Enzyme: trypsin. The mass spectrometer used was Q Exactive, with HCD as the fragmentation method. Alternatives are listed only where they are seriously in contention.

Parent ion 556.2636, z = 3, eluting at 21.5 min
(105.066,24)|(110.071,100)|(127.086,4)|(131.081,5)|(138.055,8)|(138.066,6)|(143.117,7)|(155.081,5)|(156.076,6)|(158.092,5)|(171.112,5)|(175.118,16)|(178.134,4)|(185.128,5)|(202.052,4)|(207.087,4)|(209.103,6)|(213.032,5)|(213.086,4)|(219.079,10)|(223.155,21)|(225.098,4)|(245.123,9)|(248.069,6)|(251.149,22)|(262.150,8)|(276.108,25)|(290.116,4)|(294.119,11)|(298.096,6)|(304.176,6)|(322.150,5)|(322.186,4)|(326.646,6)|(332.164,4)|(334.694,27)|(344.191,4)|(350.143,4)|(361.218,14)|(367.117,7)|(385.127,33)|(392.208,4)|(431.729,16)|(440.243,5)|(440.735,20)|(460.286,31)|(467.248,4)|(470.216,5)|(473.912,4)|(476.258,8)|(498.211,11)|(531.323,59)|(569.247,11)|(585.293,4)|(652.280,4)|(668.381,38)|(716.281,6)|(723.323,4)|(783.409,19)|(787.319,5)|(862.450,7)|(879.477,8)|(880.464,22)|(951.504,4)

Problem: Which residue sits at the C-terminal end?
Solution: Arginine, written R.

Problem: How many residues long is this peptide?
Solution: 15 residues.

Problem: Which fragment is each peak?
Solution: 110.071 = imm H; 143.117 = internal AV-CO; 158.092 = y1-NH3; 171.112 = internal AV; 175.118 = y1; 185.128 = internal LA; 209.103 = internal HA; 213.086 = internal PN[+0.9840]; 219.079 = internal AM[+15.9949]; 223.155 = internal HL-CO; 245.123 = y2-NH3; 248.069 = b2; 251.149 = internal HL; 262.150 = y2; 290.116 = internal AM[+15.9949]A; 298.096 = internal C[+57.0215]H; 322.186 = internal HLA; 332.164 = internal LAM[+15.9949]; 334.694 = y6++; 344.191 = y3-NH3; 350.143 = internal PN[+0.9840]H; 361.218 = y3; 367.117 = b3-H2O; 385.127 = b3; 392.208 = y7++; 431.729 = y8-H2O++; 440.735 = y8++; 460.286 = y4; 467.248 = y9-H2O++; 470.216 = a4; 473.912 = y13+++; 498.211 = b4; 531.323 = y5; 569.247 = b5; 585.293 = y11++; 668.381 = y6; 716.281 = b6; 723.323 = b7-CH4SO; 783.409 = y7; 787.319 = b7; 862.450 = y8-H2O; 880.464 = y8; 951.504 = y9

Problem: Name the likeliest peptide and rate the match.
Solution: SC[+57.0215]HLAM[+15.9949]APN[+0.9840]HAVVSR (very strong, 99%)